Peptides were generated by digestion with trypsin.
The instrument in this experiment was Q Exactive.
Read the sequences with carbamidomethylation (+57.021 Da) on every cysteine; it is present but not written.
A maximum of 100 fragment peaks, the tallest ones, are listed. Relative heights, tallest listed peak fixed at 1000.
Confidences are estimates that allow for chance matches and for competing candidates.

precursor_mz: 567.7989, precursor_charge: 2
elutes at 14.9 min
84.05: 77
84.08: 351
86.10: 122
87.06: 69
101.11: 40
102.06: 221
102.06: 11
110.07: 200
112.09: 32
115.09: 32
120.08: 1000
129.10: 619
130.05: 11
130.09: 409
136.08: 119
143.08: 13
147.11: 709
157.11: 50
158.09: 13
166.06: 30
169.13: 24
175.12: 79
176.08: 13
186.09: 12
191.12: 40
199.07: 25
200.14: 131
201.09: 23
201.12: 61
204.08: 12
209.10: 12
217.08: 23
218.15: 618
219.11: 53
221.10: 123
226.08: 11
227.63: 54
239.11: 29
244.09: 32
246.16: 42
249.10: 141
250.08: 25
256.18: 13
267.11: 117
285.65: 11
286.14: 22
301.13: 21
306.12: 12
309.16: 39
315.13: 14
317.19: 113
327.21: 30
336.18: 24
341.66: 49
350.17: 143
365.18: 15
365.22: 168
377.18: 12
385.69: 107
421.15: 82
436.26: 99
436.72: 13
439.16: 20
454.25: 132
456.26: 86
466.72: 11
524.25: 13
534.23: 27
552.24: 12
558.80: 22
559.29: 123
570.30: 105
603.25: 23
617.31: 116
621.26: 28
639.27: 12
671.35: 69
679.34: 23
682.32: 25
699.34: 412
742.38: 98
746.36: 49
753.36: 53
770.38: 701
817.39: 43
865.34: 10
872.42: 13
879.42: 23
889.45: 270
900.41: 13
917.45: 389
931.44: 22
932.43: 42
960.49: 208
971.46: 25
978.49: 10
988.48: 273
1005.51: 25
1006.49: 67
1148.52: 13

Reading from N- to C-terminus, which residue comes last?
Lysine, i.e. K.

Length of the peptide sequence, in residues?
The peptide is 10 residues long.

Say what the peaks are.
147.11 (y(1)), 218.15 (y(2)), 365.22 (y(3)), 436.26 (y(4)), 679.34 (y(6)), 879.42 (y(8)), 978.49 (y(9)), 256.18 (b(2)), 327.21 (b(3)), 456.26 (b(4)), 570.30 (b(5)), 285.65 (b(5)++), 699.34 (b(6)), 350.17 (b(6)++), 770.38 (b(7)), 385.69 (b(7)++), 917.45 (b(8)), 988.48 (b(9)), 129.10 (y(1)-H2O), 130.09 (y(1)-NH3), 200.14 (y(2)-H2O), 201.12 (y(2)-NH3), 682.32 (b(6)-NH3), 341.66 (b(6)-NH3++), 753.36 (b(7)-NH3), 377.18 (b(7)-NH3++), 900.41 (b(8)-NH3), 971.46 (b(9)-NH3), 671.35 (a(6)), 742.38 (a(7)), 889.45 (a(8)), 960.49 (a(9)), 558.80 (p-H2O++), 559.29 (p-NH3++), 191.12 (int. AF-CO), 201.09 (int. AE), 219.11 (int. AF), 226.08 (int. EN-H2O), 244.09 (int. EN), 315.13 (int. AEN), 84.05 (immonium E-H2O), 84.08 (immonium K-NH3), 87.06 (immonium N), 101.11 (immonium K), 102.06 (immonium E), 112.09 (immonium R-NH3), 120.08 (immonium F)

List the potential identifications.
RVAENEAFAK
Confidence: 99%
Further peaks fit a co-eluting peptide: EHGDLSENAEYHAAR, 3+, precursor 566.92. Ions: 175.12 (y(1)), 246.16 (y(2)), 267.11 (b(2)), 317.19 (y(3)), 439.16 (b(4)), 454.25 (y(4)), 552.24 (b(5)), 617.31 (y(5)), 639.27 (b(6)), 746.36 (y(6)), 931.44 (y(8))